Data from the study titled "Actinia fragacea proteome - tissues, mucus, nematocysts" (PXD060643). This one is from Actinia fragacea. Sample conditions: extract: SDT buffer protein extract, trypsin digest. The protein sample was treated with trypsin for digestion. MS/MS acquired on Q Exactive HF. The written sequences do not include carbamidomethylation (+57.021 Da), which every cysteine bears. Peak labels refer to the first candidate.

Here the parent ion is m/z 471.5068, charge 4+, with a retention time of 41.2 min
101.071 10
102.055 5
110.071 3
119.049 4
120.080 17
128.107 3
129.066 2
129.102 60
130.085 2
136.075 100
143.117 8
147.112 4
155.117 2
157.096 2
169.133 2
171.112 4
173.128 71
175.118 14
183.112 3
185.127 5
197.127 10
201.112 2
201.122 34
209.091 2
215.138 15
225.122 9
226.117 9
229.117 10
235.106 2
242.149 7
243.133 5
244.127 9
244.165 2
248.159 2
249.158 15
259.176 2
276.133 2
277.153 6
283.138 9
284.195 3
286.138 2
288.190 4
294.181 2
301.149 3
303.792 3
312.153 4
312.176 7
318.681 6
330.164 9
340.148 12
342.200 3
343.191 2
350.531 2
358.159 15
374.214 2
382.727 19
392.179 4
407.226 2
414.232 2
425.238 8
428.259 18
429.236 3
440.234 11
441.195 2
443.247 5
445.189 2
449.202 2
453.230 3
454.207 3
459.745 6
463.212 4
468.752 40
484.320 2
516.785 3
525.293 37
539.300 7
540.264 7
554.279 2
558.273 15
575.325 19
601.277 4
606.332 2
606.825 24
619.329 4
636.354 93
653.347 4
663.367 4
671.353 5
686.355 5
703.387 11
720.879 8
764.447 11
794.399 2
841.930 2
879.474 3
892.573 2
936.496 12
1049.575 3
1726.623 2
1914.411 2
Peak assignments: 175.118 -> y(1) +R | 312.176 -> y(2) +H | 440.234 -> y(3) +Q | 539.300 -> y(4) +V | 636.354 -> y(5) +P | 318.681 -> y(5)(2+) | 764.447 -> y(6) +K | 382.727 -> y(6)(2+) | 879.474 -> y(7) +D | 936.496 -> y(8) +G | 468.752 -> y(8)(2+) | 1049.575 -> y(9) +L | 525.293 -> y(9)(2+) | 350.531 -> y(9)(3+) | 606.825 -> y(10)(2+) +Y | 663.367 -> y(11)(2+) +I | 720.879 -> y(12)(2+) +D | 201.122 -> b(2) +TV | 330.164 -> b(3) +E | 443.247 -> b(4) +L | 558.273 -> b(5) +D | 671.353 -> b(6) +I | 619.329 -> y(5)-NH3 | 374.214 -> y(6)-NH3(2+) | 459.745 -> y(8)-H2O(2+) | 516.785 -> y(9)-NH3(2+) | 183.112 -> b(2)-H2O | 312.153 -> b(3)-H2O | 425.238 -> b(4)-H2O | 540.264 -> b(5)-H2O | 653.347 -> b(6)-H2O | 173.128 -> a(2) | 143.117 -> internal LG-CO | 169.133 -> internal PV-CO | 171.112 -> internal LG | 197.127 -> internal PV | 215.138 -> internal EL-CO | 225.122 -> internal EL-H2O | 229.117 -> internal VE | 243.133 -> internal EL | 244.127 -> internal DK | 249.158 -> internal IY-CO | 277.153 -> internal IY | 286.138 -> internal LGD | 301.149 -> internal GDK | 340.148 -> internal ELD-H2O | 342.200 -> internal VEL | 358.159 -> internal ELD | 392.179 -> internal DIY | 414.232 -> internal LGDK | 449.202 -> internal YLGD | 101.071 -> immonium Q | 102.055 -> immonium E | 110.071 -> immonium H | 136.075 -> immonium Y
ID: TVELDIYLGDKPVQHR (almost certain)
Formula: C84H135N23O26
Calculated monoisotopic mass: 1881.9949 Da
Share of listed intensity explained: 75%
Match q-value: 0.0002
Protein: Gelsolin-like protein 1 (LOC116300248, A0A6P8IA26)
Residues: 114-129
Precursor neutral mass: 1881.998 Da
Order not shown by the fragments: T1-V2